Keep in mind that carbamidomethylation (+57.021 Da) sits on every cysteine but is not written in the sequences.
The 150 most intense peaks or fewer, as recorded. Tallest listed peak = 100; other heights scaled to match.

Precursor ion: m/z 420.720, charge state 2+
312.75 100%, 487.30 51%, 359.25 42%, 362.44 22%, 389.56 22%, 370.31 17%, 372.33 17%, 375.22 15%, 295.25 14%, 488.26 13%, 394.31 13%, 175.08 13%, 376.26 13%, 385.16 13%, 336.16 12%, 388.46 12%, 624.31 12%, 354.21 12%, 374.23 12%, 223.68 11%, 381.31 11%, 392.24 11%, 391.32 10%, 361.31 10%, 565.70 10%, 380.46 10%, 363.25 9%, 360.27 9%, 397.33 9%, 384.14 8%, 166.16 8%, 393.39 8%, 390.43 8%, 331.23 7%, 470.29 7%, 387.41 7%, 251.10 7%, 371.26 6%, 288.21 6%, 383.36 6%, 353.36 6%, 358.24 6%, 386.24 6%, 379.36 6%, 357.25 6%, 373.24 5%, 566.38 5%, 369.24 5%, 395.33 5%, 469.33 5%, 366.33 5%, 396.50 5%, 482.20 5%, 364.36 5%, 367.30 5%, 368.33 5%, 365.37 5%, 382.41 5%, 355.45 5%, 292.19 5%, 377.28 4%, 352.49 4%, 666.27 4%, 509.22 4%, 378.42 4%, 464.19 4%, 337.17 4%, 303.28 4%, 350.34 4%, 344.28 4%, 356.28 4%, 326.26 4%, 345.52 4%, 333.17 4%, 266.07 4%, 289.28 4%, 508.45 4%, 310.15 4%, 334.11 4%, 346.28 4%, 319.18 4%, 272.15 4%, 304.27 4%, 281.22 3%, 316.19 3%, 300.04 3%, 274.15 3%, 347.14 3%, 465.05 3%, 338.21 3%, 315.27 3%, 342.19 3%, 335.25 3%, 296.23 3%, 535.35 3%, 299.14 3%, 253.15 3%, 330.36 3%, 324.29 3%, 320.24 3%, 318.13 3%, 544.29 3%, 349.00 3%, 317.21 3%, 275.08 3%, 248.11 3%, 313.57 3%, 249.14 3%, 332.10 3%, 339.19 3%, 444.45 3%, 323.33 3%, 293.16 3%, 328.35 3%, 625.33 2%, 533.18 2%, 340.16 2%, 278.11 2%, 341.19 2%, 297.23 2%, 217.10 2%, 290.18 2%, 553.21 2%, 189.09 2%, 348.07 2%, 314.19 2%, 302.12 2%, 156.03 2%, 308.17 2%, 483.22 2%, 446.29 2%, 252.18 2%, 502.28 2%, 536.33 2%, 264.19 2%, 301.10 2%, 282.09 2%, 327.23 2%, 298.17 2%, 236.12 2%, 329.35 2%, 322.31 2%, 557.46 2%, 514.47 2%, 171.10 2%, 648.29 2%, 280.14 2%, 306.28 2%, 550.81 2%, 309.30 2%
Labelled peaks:
  175.08 y1
  288.21 y2
  359.25 y3
  487.30 y4
  624.31 y5
  312.75 y5++
  370.31 y6++
  217.10 b2
  354.21 b3
  482.20 b4
  553.21 b5
  336.16 b3-H2O
  189.09 a2
  360.27 y3 M+1
  488.26 y4 M+1
  625.33 y5 M+1
Top candidate: TDHQALR
Certainty: 99%
Competing matches: none close
Modifications: none
Elemental formula: C34H57N13O12
Backbone bonds with an ion: 6 of 6
Precursor neutral mass: 839.425 Da

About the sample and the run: The sample was taken from Trypanosoma cruzi Dm28c. Recorded for this sample: strain: Dm28c; treatment: pull-down bait TcSub2. Proteins were digested with trypsin. Instrument used: LTQ Orbitrap XL ETD. Fragment m/z values are accurate only to about 0.5.